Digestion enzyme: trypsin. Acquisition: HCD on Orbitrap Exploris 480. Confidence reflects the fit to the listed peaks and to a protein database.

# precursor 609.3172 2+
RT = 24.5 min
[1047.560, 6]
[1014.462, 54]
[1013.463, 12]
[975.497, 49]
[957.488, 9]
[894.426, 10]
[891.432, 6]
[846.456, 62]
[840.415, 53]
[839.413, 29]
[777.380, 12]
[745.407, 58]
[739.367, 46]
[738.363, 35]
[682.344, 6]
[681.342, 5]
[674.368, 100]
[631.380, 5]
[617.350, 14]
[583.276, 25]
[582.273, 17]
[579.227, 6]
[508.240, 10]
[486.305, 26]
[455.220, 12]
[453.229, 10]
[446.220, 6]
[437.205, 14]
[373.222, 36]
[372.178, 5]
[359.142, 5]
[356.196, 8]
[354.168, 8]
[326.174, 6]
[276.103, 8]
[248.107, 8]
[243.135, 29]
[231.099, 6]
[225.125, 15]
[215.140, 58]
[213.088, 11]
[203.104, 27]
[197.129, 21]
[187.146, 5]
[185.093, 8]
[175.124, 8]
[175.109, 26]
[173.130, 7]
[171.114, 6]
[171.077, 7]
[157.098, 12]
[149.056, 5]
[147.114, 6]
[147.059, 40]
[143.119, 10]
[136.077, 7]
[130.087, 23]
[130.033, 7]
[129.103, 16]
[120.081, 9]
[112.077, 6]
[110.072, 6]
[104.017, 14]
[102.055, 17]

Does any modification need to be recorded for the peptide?
No, none to report.

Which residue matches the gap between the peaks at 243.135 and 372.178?
It works out to 129.043, which fits glutamate (E) (residue mass 129.043).

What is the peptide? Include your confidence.
ELETAGMLPTR
Certainty: very strong

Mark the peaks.
674.37 = y6; 846.46 = y8; 215.14 = a2; 745.41 = y7; 975.50 = y9; 373.22 = y3; 243.14 = b2; 203.10 = internal-ET-28; 486.31 = y4; 583.28 = b6-18; 102.06 = a1; 225.13 = b2-18; 617.35 = y5; 455.22 = b4-18; 213.09 = internal-ET-18; 957.49 = y9-18; 356.20 = y3-17; 354.17 = b3-18; 231.10 = internal-ET; 372.18 = b3

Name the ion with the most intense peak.
Identity of m/z 674.368: y6 - the last 6 residues (GMLPTR), charge 1+.

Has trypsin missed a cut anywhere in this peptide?
Missed sites: 0.

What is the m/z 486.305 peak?
At m/z 486.305 the ion is y4, which denotes the last 4 residues (LPTR), charge 1+.

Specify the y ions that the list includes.
y3, y4, y5, y6, y7, y8 and y9.